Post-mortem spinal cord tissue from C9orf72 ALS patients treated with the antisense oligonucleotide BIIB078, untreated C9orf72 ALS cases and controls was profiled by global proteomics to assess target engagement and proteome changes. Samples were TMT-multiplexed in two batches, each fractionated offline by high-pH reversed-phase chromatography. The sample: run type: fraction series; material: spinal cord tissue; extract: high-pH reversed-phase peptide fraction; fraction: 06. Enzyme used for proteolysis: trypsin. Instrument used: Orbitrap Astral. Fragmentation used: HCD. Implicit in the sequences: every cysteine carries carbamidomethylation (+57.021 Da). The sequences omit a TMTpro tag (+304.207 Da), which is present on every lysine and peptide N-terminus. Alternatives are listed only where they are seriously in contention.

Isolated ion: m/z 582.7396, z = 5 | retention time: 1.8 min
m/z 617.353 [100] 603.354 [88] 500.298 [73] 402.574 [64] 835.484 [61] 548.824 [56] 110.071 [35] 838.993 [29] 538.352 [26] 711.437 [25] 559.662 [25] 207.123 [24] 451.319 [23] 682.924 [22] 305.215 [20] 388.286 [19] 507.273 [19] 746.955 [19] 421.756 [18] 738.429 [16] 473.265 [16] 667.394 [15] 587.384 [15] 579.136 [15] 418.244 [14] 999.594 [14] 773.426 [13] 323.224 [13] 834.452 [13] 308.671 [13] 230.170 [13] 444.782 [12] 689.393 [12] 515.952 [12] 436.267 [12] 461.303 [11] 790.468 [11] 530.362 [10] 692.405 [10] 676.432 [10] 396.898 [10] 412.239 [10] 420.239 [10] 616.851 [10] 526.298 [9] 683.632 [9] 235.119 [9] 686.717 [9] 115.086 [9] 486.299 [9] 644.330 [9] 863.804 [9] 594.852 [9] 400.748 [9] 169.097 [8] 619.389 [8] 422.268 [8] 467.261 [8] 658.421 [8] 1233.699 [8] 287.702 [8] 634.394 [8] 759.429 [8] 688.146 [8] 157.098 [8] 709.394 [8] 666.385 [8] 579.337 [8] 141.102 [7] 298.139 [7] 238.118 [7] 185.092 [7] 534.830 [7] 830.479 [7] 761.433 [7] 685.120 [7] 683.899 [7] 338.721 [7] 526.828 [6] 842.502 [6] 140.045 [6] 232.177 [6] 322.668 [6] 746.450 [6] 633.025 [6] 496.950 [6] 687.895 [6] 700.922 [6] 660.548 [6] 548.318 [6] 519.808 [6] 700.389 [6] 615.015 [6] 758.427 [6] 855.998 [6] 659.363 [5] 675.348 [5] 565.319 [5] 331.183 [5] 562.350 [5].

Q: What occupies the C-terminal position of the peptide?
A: It is lysine (K).

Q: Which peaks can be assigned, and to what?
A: 451.319 is y1 +K, 538.352 is y2 +S, 667.394 is y3 +E, 738.429 is y4 +A, 835.484 is y5 +P, 418.244 is y5++, 634.394 is y6++ +K, 682.924 is y7++ +P, 711.437 is y8++ +G, 746.955 is y9++ +A, 790.468 is y10++ +S, 838.993 is y11++ +P, 559.662 is y11+++, 287.702 is b2++ +LR, 400.748 is b4++ +PE, 436.267 is b5++ +A, 999.594 is b6 +Q, 500.298 is b6++, 548.824 is b7++ +P, 1233.699 is b8 +H, 617.353 is b8++, 709.394 is b10++ +PS, 473.265 is b10+++, 496.950 is b11+++ +A, 773.426 is b12++ +G, 515.952 is b12+++, 692.405 is b14+++ +PK, 830.479 is y11-NH3++, 700.389 is b10-H2O++, 579.136 is prec-H2O^5, 579.337 is prec-NH3^5, 141.102 is internal PA-CO, 157.098 is internal PS-CO, 169.097 is internal PA, 185.092 is internal PS, 207.123 is internal PH-CO, 235.119 is internal PH, 298.139 is internal PEA, 530.362 is internal PK, 587.384 is internal GPK, 658.421 is internal AGPK, 842.502 is internal PSAGPK, 110.071 is Imm-H, 305.215 is whole tag

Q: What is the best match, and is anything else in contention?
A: LRPEAQPHPSAGPKPAESK
Certainty: 0.99

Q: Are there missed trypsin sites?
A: No site was missed.